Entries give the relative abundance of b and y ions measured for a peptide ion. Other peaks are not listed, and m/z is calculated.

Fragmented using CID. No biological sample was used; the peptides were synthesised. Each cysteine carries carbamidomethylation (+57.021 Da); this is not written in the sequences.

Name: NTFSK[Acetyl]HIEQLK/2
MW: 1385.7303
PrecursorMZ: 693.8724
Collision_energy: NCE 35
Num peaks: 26
216.098 6 b2
260.197 12 y2
363.166 11 b3
384.224 3 y6(2+)
388.255 16 y3
435.727 1 b7(2+)
450.198 4 b4
469.277 5 y7(2+)
500.248 4 b8(2+)
512.793 15 y8(2+)
517.298 49 y4
564.278 8 b9(2+)
586.327 100 y9(2+)
620.304 10 b5
620.820 12 b10(2+)
630.382 40 y5
636.851 49 y10(2+)
757.363 28 b6
767.441 89 y6
870.447 48 b7
937.547 36 y7
999.489 41 b8
1024.579 83 y8
1127.548 35 b9
1171.647 41 y9
1240.632 49 b10

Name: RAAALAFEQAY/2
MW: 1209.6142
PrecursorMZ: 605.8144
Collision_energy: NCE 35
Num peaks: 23
182.081 5 y1
228.146 2 b2
253.118 14 y2
299.183 2 b3
351.208 2 b7(2+)
370.220 6 b4
381.177 8 y3
415.730 7 b8(2+)
479.759 58 b9(2+)
483.304 20 b5
510.219 17 y4
515.277 100 b10(2+)
554.341 31 b6
657.288 15 y5
701.409 42 b7
728.325 10 y6
830.452 22 b8
841.409 6 y7
912.446 1 y8
958.510 40 b9
983.483 4 y9
1029.548 19 b10
1054.520 4 y10

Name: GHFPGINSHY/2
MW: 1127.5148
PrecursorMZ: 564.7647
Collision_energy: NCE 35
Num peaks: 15
195.088 29 b2
319.140 2 y2
342.156 59 b3
406.172 2 y3
467.725 4 y8(2+)
474.228 11 b9(2+)
520.215 4 y4
536.254 1 y9(2+)
609.314 3 b6
690.321 4 y6
723.357 1 b7
787.373 100 y7
810.389 2 b8
934.442 36 y8
947.448 2 b9